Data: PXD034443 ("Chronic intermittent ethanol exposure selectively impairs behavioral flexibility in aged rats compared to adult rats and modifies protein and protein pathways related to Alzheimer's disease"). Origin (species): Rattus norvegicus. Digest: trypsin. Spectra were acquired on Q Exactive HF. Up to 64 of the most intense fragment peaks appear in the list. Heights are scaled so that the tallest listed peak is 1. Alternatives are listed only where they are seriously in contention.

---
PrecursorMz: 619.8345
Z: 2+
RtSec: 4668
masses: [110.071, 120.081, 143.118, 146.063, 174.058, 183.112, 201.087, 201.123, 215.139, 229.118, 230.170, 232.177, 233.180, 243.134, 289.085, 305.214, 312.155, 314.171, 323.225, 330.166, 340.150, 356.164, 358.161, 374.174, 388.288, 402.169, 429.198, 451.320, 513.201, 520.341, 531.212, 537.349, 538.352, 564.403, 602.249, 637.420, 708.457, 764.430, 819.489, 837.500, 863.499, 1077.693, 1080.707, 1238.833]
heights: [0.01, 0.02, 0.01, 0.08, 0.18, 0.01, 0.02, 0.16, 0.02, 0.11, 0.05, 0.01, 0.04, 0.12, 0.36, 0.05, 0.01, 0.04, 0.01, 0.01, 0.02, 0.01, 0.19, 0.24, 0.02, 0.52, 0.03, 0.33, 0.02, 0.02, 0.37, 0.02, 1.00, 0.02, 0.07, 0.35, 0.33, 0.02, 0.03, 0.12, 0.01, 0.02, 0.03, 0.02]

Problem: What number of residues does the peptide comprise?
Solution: A total of 8 residues.

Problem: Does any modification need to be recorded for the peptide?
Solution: Yes. The peptide carries the following: acetylation on the N-terminus and a TMTpro tag on K8.

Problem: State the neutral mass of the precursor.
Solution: It comes to 1237.654 Da, via (m/z − 1.00728) × 2.

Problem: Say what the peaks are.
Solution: 451.320 is y1 | 538.352 is y2 | 637.420 is y3 | 708.457 is y4 | 837.500 is y5 | 174.058 is b1 | 289.085 is b2 | 402.169 is b3 | 531.212 is b4 | 602.249 is b5 | 520.341 is y2-H2O | 819.489 is y5-H2O | 513.201 is b4-H2O | 146.063 is a1 | 374.174 is a3 | 201.087 is internal EA | 201.123 is internal DL-CO | 215.139 is internal LE-CO | 229.118 is internal DL | 243.134 is internal LE | 314.171 is internal LEA | 340.150 is internal DLE-H2O | 358.161 is internal DLE | 429.198 is internal DLEA | 305.214 is cleaved tag

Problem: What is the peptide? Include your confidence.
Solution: {"(ac)-MDLEAVSK(tmtpro)": "99%"}

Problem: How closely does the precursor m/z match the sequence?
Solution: The calculated m/z comes out at 619.8347, for an error of -0.3 ppm.